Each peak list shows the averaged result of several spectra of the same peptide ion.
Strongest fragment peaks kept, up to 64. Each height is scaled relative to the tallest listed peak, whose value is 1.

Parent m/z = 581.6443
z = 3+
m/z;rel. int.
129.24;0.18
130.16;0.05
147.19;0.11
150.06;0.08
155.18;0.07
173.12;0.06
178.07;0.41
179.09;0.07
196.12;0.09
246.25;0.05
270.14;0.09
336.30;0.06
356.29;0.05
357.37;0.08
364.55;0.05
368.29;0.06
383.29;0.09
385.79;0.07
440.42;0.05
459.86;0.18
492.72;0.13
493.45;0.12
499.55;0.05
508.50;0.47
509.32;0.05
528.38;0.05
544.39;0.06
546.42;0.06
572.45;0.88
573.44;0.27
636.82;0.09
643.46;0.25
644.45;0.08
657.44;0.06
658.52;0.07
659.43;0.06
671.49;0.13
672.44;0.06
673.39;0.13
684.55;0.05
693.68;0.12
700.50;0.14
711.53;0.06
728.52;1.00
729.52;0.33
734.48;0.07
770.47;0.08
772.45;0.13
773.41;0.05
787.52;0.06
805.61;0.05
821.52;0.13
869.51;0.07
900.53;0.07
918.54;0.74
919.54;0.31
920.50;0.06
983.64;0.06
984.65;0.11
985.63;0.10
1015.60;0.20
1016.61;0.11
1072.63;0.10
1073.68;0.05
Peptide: RTVTNVGPPSSTYHVK (prob. 99%)
Modifications: none | Elemental formula: C76H123N23O24 | Calculated monoisotopic mass: 1741.9111 Da | Order not fixed by the main ion series: R1-V3, T4-N5, S11-T12
Peak annotations: {"129.24": "a1", "147.19": "y1", "246.25": "y2", "336.30": "b6++", "357.37": "b3", "383.29": "y3", "440.42": "b4-H2O", "459.86": "y8++", "508.50": "y9++", "544.39": "a5", "546.42": "y4", "572.45": "b5", "573.44": "b5 isotope", "643.46": "y12++ or a6", "671.49": "b6", "672.44": "b6 isotope", "700.50": "a7", "711.53": "b7-NH3", "728.52": "b7", "729.52": "b7 isotope", "734.48": "y6", "821.52": "y7", "900.53": "y8-H2O", "918.54": "y8", "919.54": "y8 isotope", "1015.60": "y9", "1016.61": "y9 isotope", "1072.63": "y10", "1073.68": "y10 isotope"}

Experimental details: The sample material stems from Zea mays. Fragmented by HCD. MS2 resolution: low (0.5 m/z tolerance).